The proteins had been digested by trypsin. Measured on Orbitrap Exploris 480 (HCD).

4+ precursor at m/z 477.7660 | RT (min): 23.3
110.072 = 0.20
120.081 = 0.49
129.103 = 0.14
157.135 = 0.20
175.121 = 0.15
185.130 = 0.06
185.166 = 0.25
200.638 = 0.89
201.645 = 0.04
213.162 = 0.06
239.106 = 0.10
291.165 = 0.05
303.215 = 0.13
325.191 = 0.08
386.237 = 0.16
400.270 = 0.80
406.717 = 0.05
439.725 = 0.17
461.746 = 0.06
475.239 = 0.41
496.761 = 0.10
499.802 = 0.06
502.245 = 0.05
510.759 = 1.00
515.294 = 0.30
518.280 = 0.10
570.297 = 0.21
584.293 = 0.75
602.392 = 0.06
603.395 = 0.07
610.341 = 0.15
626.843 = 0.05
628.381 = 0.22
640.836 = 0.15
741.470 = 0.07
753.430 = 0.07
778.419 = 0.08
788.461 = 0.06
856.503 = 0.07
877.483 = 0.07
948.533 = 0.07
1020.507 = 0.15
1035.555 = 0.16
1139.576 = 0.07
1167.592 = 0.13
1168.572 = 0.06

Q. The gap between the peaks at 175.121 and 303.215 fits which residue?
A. The spacing comes out at 128.094. That corresponds to lysine (K), residue mass 128.095.

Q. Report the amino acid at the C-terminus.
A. Arginine [R].

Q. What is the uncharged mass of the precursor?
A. Mass (neutral) 1907.035 Da, computed as (m/z − 1.00728) × 4.

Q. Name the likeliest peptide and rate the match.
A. HMDRLPQAAFIIDPKR
Match confidence: 99%

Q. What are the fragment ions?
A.
ion	m/z
Imm-H	110.072
Imm-F	120.081
y1	175.121
y3 2+	200.638
y2	303.215
y3	400.270
b7 2+	439.725
b8 2+	475.239
b9-NH3 2+	502.245
b9 2+	510.759
y4	515.294
b10 2+	584.293
y5	628.381
b11 2+	640.836
y6	741.470
y15-NH3 2+	877.483
b9	1020.507
b10	1167.592

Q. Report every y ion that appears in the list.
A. y1, y2, y3, y4, y5 and y6.

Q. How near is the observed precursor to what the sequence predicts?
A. We calculate m/z 477.7623, so the error is +7.8 ppm.

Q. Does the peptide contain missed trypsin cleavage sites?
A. Yes, 2: after R4 and K15.

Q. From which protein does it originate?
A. Small ribosomal subunit protein uS2 (rpsB, A0A4P6HGZ6, Solidesulfovibrio carbinolicus), residues 153 to 168.